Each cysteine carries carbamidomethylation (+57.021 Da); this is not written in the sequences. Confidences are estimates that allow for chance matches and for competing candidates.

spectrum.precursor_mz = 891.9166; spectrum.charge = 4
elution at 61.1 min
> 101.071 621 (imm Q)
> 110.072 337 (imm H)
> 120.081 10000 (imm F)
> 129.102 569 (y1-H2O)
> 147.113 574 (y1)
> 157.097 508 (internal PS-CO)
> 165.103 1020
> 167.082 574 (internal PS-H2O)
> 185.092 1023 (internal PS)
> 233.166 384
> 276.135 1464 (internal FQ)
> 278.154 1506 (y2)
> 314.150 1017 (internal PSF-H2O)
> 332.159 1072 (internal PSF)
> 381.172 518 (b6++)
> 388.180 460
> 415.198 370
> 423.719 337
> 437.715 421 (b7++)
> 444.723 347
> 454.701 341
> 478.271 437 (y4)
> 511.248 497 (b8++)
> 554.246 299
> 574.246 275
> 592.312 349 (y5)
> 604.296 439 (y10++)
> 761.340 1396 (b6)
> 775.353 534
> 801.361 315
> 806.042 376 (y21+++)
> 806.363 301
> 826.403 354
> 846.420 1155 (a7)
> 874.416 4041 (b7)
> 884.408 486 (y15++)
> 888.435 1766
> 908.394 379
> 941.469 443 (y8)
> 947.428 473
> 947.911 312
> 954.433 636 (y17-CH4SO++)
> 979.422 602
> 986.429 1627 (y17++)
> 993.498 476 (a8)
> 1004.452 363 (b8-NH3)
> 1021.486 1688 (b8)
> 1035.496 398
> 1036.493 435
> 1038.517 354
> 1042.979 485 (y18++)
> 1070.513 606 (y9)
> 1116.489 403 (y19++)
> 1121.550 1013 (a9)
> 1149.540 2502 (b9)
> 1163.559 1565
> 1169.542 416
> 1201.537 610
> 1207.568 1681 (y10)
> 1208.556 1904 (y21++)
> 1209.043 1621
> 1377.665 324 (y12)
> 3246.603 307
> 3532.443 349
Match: FRCPEALFQPSFLGM[+15.9949]E[+14.0157]SCGIHETTFNSIMK
Certainty: 0.85
PTMs: oxidation on M15 and methylation on E16; Elemental formula: C157H238N40O47S4; Calculated mass: 3563.6346 Da; Precursor error: +0.8 ppm; Explained intensity: 74%; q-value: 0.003; Measured neutral mass: 3563.637 Da; Order not shown by the fragments: F1-A6, P10-S11, G14-M15, E16-C18, G19-I20, T23-F25, S27-I28

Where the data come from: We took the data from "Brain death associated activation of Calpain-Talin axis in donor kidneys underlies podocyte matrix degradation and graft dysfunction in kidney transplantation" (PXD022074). The sample was sourced from Homo sapiens. Recorded for this sample: run type: fraction series; material: kidney cortex biopsy, pooled; fraction: gel slice 15. Cleaved with trypsin. Mass spectrometer: Q Exactive HF.